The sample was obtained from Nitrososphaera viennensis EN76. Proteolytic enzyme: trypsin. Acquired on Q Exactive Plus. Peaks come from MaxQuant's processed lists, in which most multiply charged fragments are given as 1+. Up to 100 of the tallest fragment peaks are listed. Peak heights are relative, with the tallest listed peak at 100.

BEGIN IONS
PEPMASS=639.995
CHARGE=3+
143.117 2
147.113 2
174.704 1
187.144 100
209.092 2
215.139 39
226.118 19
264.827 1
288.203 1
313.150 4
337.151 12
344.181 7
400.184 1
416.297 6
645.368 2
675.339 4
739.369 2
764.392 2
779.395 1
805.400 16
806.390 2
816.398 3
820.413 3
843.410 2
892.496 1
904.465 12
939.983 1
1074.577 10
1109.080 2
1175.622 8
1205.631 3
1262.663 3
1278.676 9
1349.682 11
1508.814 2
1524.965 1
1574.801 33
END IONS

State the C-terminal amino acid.
K = lysine.

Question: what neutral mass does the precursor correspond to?
1916.963 Da, from (m/z − 1.00728) × 3.

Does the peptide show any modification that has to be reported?
Yes, the following: carbamidomethylation on C12.

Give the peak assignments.
147.11: y1+; 187.14: a2+; 215.14: b2+; 226.12: internal PQ; 313.15: internal PQS; 344.18: b3+; 400.18: internal PQSS; 416.30: y3+; 645.37: y5+; 675.34: y12++; 739.37: y13++; 779.40: y14-NH3++; 805.40: y6+; 843.41: y15-H2O++; 904.47: y7+; 1074.58: y9+; 1175.62: y10+; 1262.66: y11+; 1349.68: y12+; 1574.80: y14+

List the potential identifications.
TLEPQSSTGIVC[+57.0215]NDLRK [almost certain]

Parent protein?
SpaA-like prealbumin fold domain-containing protein (NVIE_030270, A0A060HLB2), residues 219 to 235.